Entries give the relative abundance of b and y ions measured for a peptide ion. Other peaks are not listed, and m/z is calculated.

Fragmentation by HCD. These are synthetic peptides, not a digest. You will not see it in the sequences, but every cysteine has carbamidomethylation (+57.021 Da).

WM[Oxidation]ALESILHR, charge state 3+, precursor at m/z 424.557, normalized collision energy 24
425.2619 = 9999 [y3]
312.1779 = 4399 [y2]
543.2922 = 4199 [y9++]
469.7745 = 3701 [y8++]
625.3780 = 3300 [y5]
754.4206 = 2500 [y6]
175.1190 = 1600 [y1]
313.1927 = 1600 [y5++]
538.3460 = 1500 [y4]
213.1346 = 1400 [y3++]
334.1220 = 1300 [b2]
434.2560 = 1100 [y7++]
734.3178 = 1100 [b6]
405.1591 = 900 [b3]
867.5047 = 900 [y7]
518.2432 = 800 [b4]
269.6766 = 600 [y4++]
377.7140 = 600 [y6++]
647.2858 = 600 [b5]
156.5926 = 400 [y2++]
847.4019 = 300 [b7]

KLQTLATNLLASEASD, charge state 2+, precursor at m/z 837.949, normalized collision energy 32
983.5884 = 9999 [b9]
492.2979 = 8598 [b9++]
870.5043 = 6298 [b8]
221.0768 = 6201 [y2]
584.3766 = 3798 [b5]
548.8398 = 3601 [b10++]
1096.6725 = 3601 [b10]
292.1139 = 3200 [y3]
655.4138 = 2900 [b6]
1167.7096 = 2800 [b11]
435.7558 = 2099 [b8++]
370.2449 = 1500 [b3]
508.1885 = 1300 [y5]
756.4614 = 1200 [b7]
134.0448 = 1100 [y1]
421.1565 = 900 [y4]
242.1863 = 700 [b2]
471.2926 = 700 [b4]
579.2256 = 700 [y6]
627.8745 = 700 [b12++]
1254.7416 = 700 [b12]
692.3098 = 400 [y7]
1383.7842 = 400 [b13]
727.9143 = 200 [b14++]

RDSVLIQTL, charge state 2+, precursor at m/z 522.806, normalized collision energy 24
812.4625 = 9999 [b7]
684.4039 = 8798 [b6]
233.1496 = 8100 [y2]
571.3198 = 6098 [b5]
457.2587 = 4799 [b8++]
406.7349 = 2300 [b7++]
342.7056 = 2199 [b6++]
361.2082 = 1899 [y3]
132.1019 = 1500 [y1]
913.5101 = 1400 [b8]
458.2358 = 1000 [b4]
474.2922 = 400 [y4]
286.1635 = 300 [b5++]
587.3763 = 100 [y5]

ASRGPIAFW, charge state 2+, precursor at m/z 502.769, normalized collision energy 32
653.3729 = 9999 [b7]
205.0972 = 7699 [y1]
800.4413 = 6601 [b8]
352.1656 = 3601 [y2]
582.3358 = 2600 [b6]
315.1775 = 700 [b3]
327.1901 = 200 [b7++]
372.1990 = 200 [b4]
291.6715 = 100 [b6++]
469.2518 = 100 [b5]

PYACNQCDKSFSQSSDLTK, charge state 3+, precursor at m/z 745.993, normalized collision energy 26
988.4279 = 9999 [y17++]
1069.9595 = 3750 [y18++]
261.1234 = 2084 [b2]
952.9093 = 2084 [y16++]
865.4261 = 1666 [y8]
938.3672 = 1666 [b16++]
1099.5266 = 1666 [y10]
332.1605 = 1250 [b3]
361.2445 = 1250 [y3]
650.3356 = 1250 [y6]
872.8940 = 1250 [y15++]
1012.4946 = 1250 [y9]
147.1128 = 833 [y1]
248.1605 = 833 [y2]
492.1911 = 833 [b4]
612.7422 = 833 [b10++]
686.2764 = 833 [b11++]
751.8432 = 833 [y13++]
1009.3502 = 833 [b8]
734.2927 = 417 [b6]
778.3941 = 417 [y7]

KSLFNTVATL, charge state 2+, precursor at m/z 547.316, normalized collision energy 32
233.1496 = 9999 [y2]
861.4828 = 6098 [b8]
691.3774 = 5800 [b6]
132.1019 = 5097 [y1]
790.4457 = 5000 [b7]
962.5306 = 1600 [b9]
346.1923 = 1100 [b6++]
590.3297 = 1100 [b5]
476.2867 = 800 [b4]
329.2183 = 700 [b3]
304.1867 = 600 [y3]
216.1343 = 400 [b2]
395.7265 = 400 [b7++]

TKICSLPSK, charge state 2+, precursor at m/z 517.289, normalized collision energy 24
804.4284 = 9999 [y7]
230.1499 = 5600 [b2]
691.3444 = 4299 [y6]
331.1976 = 3300 [y3]
343.2340 = 1999 [b3]
466.7653 = 1899 [y8++]
703.3807 = 1700 [b6]
531.3137 = 1100 [y5]
147.1128 = 700 [y1]
234.1448 = 500 [y2]
503.2646 = 500 [b4]
887.4655 = 500 [b8]
444.2816 = 400 [y4]
402.7178 = 300 [y7++]
590.2966 = 300 [b5]
800.4335 = 200 [b7]